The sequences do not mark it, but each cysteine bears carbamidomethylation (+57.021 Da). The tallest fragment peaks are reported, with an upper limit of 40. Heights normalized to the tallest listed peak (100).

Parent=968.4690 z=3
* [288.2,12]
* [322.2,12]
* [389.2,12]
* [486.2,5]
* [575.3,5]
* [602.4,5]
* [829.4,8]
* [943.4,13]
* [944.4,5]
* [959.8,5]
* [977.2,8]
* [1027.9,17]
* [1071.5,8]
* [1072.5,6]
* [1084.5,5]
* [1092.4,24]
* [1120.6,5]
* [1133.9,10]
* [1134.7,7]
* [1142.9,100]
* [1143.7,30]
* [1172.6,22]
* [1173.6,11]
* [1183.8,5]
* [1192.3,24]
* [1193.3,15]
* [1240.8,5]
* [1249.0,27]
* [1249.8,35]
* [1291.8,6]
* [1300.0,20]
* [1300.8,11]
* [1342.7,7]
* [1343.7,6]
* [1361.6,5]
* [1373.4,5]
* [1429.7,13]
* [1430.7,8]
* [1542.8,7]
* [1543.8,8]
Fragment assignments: no ion series assigned
Rank 1: no reliable match
Neutral mass: 2902.385 Da

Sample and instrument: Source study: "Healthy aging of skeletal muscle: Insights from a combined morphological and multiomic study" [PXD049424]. Derived from Homo sapiens. Recorded for this sample: material: skeletal muscle biopsy; clinical group: healthy (no neuromuscular disorder); extract: whole tissue protein lysate, tryptic digest. Digestion was done with trypsin. Instrument used: Orbitrap Fusion Lumos. Fragmentation used: HCD. Fragment masses are of low resolution, good to about 0.5 m/z.